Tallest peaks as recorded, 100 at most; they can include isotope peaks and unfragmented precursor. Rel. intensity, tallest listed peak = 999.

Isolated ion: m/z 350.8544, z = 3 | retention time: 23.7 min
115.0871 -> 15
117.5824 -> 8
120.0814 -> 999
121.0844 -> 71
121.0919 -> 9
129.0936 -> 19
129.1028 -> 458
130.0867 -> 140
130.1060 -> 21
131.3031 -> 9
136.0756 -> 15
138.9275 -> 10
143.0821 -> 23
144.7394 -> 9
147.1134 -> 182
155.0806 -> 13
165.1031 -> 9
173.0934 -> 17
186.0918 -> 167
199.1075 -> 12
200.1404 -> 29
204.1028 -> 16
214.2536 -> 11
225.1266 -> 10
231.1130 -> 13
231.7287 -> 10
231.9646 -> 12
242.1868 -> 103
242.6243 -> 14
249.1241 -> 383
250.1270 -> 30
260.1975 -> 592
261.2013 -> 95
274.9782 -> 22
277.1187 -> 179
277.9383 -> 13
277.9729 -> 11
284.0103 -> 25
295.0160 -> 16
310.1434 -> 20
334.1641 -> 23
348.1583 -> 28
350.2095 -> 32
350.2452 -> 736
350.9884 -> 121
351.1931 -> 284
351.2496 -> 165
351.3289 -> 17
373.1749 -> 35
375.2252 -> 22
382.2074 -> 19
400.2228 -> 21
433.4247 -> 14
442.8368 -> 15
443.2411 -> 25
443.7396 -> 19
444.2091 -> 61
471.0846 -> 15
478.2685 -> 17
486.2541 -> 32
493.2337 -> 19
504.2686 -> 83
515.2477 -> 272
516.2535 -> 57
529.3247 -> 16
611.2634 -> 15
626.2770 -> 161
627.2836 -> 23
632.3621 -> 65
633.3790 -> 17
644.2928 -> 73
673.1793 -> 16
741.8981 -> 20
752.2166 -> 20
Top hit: FEAAKEDLK
Reliability: 99%
Chemical formula: C47H75N11O16 | Error: +1.9 ppm | Intensity explained: 58% | Precursor neutral mass: 1049.541 Da | Order not shown by the fragments: F1-E2
Peaks accounted for:
y1: 147.1134
y2: 260.1975
y3: 375.2252
y4: 504.2686
y5: 632.3621
b2: 277.1187
b3: 348.1583
y1-H2O: 129.1028
y1-NH3: 130.0867
y2-H2O: 242.1868
y4-H2O: 486.2541
y8-H2O 2+: 443.2411
b8-NH3 2+: 444.2091
a2: 249.1241
int(AA-CO): 115.0871
int(AA): 143.0821
int(AK): 200.1404
int(KED): 373.1749
int(EAAK): 400.2228
imm(F): 120.0814
imm(F) iso1: 121.0844
y1-H2O iso1: 130.1060
a2 iso1: 250.1270
y2 iso1: 261.2013
y8-H2O 2+ iso1: 443.7396

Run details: The sample originates from Homo sapiens. The digestion used trypsin. Peptides were fragmented with HCD.